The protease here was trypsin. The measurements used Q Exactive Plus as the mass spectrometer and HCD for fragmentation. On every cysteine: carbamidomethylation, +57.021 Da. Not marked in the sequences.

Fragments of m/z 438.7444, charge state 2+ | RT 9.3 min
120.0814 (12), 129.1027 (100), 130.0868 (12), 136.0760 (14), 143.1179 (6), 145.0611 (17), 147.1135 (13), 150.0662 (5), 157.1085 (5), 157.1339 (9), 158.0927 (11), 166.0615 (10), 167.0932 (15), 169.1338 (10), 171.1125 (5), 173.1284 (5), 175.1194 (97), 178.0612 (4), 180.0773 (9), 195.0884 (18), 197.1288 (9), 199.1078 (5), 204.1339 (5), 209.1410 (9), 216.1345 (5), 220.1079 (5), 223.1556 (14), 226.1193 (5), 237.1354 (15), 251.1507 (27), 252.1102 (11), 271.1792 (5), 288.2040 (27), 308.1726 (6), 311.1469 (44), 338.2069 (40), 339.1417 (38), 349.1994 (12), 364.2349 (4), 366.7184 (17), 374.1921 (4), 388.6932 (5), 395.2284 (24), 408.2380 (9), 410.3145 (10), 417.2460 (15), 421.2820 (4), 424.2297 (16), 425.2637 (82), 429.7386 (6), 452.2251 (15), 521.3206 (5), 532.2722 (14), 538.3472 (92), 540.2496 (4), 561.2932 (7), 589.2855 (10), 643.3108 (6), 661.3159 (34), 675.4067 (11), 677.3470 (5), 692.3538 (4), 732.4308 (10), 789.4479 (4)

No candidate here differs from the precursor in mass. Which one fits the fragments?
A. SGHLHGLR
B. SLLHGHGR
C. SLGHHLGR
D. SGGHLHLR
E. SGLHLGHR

Answer: D (SGGHLHLR).

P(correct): 99%
Assigned peaks: y1 175.1194, y4 538.3472, y3 425.2637, a4 311.1469, y5^2 338.2069, b4 339.1417, y2 288.2040, internal-HL 251.1507, y7^2 395.2284, internal-GH 195.0884, b2 145.0611, y6^2 366.7184, a5 424.2297, b5 452.2251, internal-GH-CO 167.0932, internal-HL-CO 223.1556, y5 675.4067, y1-NH3 158.0927, internal-GGH 252.1102, b6 589.2855, y6 732.4308, y3-NH3 408.2380, a6 561.2932, internal-GHL 308.1726, p-H2O^2 429.7386, y4-NH3 521.3206, y2-NH3 271.1792, y1-H2O 157.1085, y7 789.4479, internal-LHL 364.2349